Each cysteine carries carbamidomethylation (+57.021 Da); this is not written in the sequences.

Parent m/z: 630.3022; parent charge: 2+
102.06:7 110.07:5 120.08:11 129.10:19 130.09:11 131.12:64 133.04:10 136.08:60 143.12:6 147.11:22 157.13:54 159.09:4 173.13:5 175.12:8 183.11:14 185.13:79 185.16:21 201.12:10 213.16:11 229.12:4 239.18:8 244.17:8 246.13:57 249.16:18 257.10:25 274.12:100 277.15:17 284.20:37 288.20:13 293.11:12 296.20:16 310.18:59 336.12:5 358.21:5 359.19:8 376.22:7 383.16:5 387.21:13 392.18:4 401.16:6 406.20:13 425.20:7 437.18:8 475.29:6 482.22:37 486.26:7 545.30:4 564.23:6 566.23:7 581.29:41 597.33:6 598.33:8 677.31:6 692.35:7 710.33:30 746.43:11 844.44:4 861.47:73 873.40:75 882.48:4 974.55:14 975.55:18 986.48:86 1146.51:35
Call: ICLYEVGDYK
Confidence: 99%
Molecular formula: C57H86N12O18S
Monoisotopic mass: 1258.5904 Da
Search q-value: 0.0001
Protein match: Beta-crystallin B1 (crybb1l1, E7F8M1)
Species: Danio rerio
Neutral mass: 1258.590 Da
Stretches of unproven order: none
Peak labels:
102.06 7 Imm-E
110.07 5 ?
120.08 11 ?
129.10 19 y1-H2O
130.09 11 y1-NH3
131.12 64 ?
133.04 10 Imm-C(cam)
136.08 60 Imm-Y
143.12 6 ?
147.11 22 y1
157.13 54 ?
159.09 4 ?
173.13 5 ?
175.12 8 ?
183.11 14 ?
185.13 79 ?
185.16 21 ?
201.12 10 internal EV-CO
213.16 11 ?
229.12 4 internal EV
239.18 8 ?
244.17 8 ?
246.13 57 a2
249.16 18 internal LY-CO
257.10 25 ?
274.12 100 b2
277.15 17 internal LY
284.20 37 ?
288.20 13 ?
293.11 12 internal YE
296.20 16 ?
310.18 59 y2
336.12 5 internal GDY
358.21 5 ?
359.19 8 ?
376.22 7 ?
383.16 5 ?
387.21 13 b3
392.18 4 internal YEV
401.16 6 internal EVGD
406.20 13 internal LYE
425.20 7 y3
437.18 8 internal CLY
475.29 6 ?
482.22 37 y4
486.26 7 ?
545.30 4 ?
564.23 6 ?
566.23 7 internal CLYE
581.29 41 y5
597.33 6 ?
598.33 8 ?
677.31 6 ?
692.35 7 ?
710.33 30 y6
746.43 11 ?
844.44 4 ?
861.47 73 ?
873.40 75 y7
882.48 4 ?
974.55 14 ?
975.55 18 ?
986.48 86 y8
1146.51 35 y9

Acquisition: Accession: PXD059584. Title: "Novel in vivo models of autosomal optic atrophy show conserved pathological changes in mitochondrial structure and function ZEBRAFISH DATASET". The sample comes from Danio rerio. The sample: material: larval heads. Cleaved with trypsin. MS/MS acquired on Q Exactive. The software merged each recognised isotope cluster into one peak at charge 1.